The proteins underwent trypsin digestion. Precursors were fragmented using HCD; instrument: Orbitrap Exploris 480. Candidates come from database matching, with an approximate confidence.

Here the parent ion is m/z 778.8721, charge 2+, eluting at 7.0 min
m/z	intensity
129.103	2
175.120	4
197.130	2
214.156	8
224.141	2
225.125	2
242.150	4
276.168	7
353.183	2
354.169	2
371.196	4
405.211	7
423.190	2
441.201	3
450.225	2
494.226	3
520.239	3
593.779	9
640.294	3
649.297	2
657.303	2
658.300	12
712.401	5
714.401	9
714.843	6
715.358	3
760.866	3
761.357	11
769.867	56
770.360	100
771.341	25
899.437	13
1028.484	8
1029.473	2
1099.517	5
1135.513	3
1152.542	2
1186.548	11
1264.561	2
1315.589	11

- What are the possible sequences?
  QLESAEKGGHDETR
Confidence in the match: 99%

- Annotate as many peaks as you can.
  y1: 175.12
a2: 214.16
b2-H2O: 224.14
b2-NH3: 225.13
b2: 242.15
y2: 276.17
b3-H2O: 353.18
b3-NH3: 354.17
b3: 371.20
y3: 405.21
b4-NH3: 441.20
y8^2: 450.23
y4: 520.24
y11^2: 593.78
b6-H2O: 640.29
y12-H2O^2: 649.30
y5: 657.30
y13^2: 714.84
p-H2O^2: 769.87
p-NH3^2: 770.36
y7: 771.34
y8: 899.44
y9: 1028.48
y10: 1099.52
b11-NH3: 1135.51
b11: 1152.54
y11: 1186.55
b12-NH3: 1264.56
y12: 1315.59

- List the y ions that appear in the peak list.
  y1, y2, y3, y4, y5, y7, y8, y9, y10, y11, y12 and y13.